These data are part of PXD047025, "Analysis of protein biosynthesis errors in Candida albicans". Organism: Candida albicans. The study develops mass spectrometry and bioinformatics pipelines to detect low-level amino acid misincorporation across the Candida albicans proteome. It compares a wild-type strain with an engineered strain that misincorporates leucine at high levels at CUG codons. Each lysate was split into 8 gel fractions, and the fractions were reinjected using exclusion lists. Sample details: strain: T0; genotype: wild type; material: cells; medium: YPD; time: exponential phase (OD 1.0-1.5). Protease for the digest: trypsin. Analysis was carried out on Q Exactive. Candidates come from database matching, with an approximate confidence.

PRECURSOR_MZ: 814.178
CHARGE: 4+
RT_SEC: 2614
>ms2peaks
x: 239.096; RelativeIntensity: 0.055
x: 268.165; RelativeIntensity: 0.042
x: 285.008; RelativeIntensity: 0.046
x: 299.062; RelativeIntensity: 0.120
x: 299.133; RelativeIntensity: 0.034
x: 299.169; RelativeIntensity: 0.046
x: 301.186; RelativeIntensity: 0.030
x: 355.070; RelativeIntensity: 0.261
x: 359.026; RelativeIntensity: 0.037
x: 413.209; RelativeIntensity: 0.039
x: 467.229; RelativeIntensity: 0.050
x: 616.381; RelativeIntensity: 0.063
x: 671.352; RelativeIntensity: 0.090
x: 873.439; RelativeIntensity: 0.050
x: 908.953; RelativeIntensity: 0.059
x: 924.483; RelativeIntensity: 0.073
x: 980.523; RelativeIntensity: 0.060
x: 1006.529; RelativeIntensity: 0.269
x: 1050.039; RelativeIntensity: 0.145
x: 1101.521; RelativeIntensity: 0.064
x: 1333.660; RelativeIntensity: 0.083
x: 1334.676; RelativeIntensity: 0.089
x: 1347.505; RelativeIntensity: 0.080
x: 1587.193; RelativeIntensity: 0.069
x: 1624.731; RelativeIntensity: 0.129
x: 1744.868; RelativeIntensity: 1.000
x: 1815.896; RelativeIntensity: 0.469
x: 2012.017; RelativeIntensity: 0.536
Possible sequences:
  QGLNATKVEITSPVAPNSISEEKEDKLAER (prob. 0.90)
Mods: none | Elemental formula: C138H233N39O51 | Calculated monoisotopic mass: 3252.6838 Da | Explained intensity: 73% | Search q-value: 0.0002 | Species: Candida albicans | Order not fixed by the main ion series: Q1-L3, A5-T11, P13-V14, P16-I19, S20-D25, K26-R30
Interpreted peaks: 268.165 is internal PVA, 299.133 is internal PNS, 299.169 is b3+, 301.186 is internal ATK, 413.209 is b4+, 467.229 is b5-NH3+, 616.381 is y5+, 671.352 is y18+++, 924.483 is b9-NH3+, 1006.529 is y18++, 1050.039 is y19++, 1333.660 is y11+, 1744.868 is y15+, 1815.896 is y16+, 2012.017 is y18+